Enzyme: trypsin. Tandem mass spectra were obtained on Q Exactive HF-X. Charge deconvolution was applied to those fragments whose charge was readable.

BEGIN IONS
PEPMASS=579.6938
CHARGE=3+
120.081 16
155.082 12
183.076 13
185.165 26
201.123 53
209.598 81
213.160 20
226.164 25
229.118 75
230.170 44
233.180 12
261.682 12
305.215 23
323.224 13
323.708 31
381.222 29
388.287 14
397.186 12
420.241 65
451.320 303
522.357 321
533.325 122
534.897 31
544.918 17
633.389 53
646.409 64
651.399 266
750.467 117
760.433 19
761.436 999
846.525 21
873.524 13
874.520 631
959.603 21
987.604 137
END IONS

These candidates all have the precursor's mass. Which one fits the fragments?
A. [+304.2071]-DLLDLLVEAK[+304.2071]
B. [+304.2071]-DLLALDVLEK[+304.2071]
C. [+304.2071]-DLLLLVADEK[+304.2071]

Choice A ([+304.2071]-DLLDLLVEAK[+304.2071]). The b and y ion matches total 12 for A, 5 for B and 5 for C.

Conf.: firm, 99%
Marked peaks: int(LV-CO) = 185.17, int(LD-CO) = 201.12, int(LV) = 213.16, y1++ = 226.16, int(LD) = 229.12, y2++ = 261.68, whole tag = 305.22, b1 = 420.24, y1 = 451.32, y2 = 522.36, b2 = 533.33, y3-H2O = 633.39, b3 = 646.41, y3 = 651.40, y4 = 750.47, b4 = 761.44, y5-NH3 = 846.53, b5 = 874.52, y6-NH3 = 959.60, b6 = 987.60